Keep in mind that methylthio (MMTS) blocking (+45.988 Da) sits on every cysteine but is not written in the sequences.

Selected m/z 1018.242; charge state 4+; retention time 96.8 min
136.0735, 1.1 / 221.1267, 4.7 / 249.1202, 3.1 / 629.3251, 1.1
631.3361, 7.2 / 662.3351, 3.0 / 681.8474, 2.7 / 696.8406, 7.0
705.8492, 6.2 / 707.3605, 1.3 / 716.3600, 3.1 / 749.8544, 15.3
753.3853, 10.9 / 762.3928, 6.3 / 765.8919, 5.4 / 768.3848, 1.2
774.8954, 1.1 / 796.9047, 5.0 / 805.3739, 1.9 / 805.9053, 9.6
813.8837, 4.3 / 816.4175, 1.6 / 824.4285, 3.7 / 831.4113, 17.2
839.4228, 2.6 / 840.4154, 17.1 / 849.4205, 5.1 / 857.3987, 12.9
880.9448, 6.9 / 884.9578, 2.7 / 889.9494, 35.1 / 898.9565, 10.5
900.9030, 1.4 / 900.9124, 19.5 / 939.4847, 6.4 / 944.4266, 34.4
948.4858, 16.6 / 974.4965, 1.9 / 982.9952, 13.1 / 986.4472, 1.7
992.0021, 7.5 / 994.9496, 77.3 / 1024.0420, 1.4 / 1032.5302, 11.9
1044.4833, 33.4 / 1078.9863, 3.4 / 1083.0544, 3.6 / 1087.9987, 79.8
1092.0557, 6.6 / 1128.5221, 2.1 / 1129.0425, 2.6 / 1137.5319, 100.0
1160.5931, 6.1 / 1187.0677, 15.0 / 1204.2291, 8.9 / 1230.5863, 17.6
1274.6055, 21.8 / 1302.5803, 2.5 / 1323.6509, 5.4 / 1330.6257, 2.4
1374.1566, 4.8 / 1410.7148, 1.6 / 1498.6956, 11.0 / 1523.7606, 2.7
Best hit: TFPSVRQSSGLYSLSSVVSVTSSSQPVTCNVAHPATNTK
Match confidence: 0.99
Molecular formula: C173H281N49O60S2
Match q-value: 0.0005
Neutral mass: 4068.939 Da
Assignments: Imm-Y at 136.07 | a2 at 221.13 | b2 at 249.12 | y6 at 631.34 | b12^2 at 662.34 | b13-18^2 at 696.84 | b13^2 at 705.85 | y14^2 at 749.85 | b14-18^2 at 753.39 | b14^2 at 762.39 | y7 at 768.38 | b15-18^2 at 796.90 | y15-17^2 at 805.37 | b15^2 at 805.91 | y15^2 at 813.88 | b7 at 816.42 | y8 at 839.42 | b16-18^2 at 840.42 | b16^2 at 849.42 | y16^2 at 857.40 | b17-18^2 at 889.95 | b17^2 at 898.96 | y17^2 at 900.91 | b18-18^2 at 939.48 | y18^2 at 944.43 | b18^2 at 948.49 | b19-18^2 at 983.00 | y19-17^2 at 986.45 | b19^2 at 992.00 | y19^2 at 994.95 | b20-18^2 at 1032.53 | y20^2 at 1044.48 | y21-18^2 at 1078.99 | b21-18^2 at 1083.05 | y21^2 at 1088.00 | b21^2 at 1092.06 | y22-18^2 at 1128.52 | y22^2 at 1137.53 | b11 at 1160.59 | y23^2 at 1187.07 | y24^2 at 1230.59 | y37^3 at 1274.61 | y12 at 1302.58 | b12 at 1323.65 | y26^2 at 1330.63 | y27^2 at 1374.16 | y14 at 1498.70 | b14 at 1523.76

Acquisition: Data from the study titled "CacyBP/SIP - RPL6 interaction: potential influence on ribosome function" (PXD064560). Sample source (organism): Mus musculus. Conditions of this sample: strain: NB2a neuroblastoma cell line; material: cell lysate. Digestion of the proteins employed trypsin.